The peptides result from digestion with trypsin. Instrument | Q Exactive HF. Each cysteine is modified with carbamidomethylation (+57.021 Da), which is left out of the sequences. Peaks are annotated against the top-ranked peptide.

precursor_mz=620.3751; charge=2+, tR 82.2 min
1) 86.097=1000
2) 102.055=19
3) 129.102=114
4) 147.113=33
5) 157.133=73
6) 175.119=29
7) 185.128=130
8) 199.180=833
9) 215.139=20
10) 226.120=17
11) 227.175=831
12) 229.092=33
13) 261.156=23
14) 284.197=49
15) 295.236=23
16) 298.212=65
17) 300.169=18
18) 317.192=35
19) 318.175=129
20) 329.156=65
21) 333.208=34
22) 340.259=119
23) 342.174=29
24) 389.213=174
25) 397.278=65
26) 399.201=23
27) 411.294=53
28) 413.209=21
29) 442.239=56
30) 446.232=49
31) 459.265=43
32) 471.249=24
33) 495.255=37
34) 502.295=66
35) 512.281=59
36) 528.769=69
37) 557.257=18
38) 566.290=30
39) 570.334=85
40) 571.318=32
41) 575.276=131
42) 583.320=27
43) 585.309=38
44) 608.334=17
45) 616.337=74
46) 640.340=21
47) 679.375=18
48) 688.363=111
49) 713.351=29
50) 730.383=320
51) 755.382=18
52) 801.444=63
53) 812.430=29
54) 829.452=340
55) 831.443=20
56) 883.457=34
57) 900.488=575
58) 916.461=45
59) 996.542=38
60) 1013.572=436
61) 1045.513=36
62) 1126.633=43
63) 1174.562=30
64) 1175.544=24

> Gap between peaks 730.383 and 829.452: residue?
Here the gap is 99.069, a match for valine (V) with its residue mass of 99.068.

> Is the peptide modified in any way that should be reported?
Negative.

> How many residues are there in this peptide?
Number of residues: 12.

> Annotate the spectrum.
147.113: y1, 261.156: y2, 318.175: y3, 389.213: y4, 502.295: y5, 616.337: y6, 730.383: y7, 829.452: y8, 900.488: y9, 1013.572: y10, 227.175: b2, 340.259: b3, 411.294: b4, 129.102: y1-18, 713.351: y7-17, 812.430: y8-17, 883.457: y9-17, 442.239: y9-17^2+, 996.542: y10-17, 199.180: a2, 157.133: int IA-28, 185.128: int IA, 229.092: int NN, 284.197: int IAV, 298.212: int LIA, 342.174: int NNL, 397.278: int LIAV, 399.201: int AVNN, 86.097: Imm-L/I

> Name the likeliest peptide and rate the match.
{"ILIAVNNLAGNK": 0.99}
Apparently also in the isolation window: RGDIKIEEDLIEEAAR (3+, m/z 619.66): 175.119: y1, 317.192: y3, 329.156: b3, 446.232: y4, 570.334: b5, 575.276: y5, 688.363: y6, 801.444: y7, 1045.513: y9, 1174.562: y10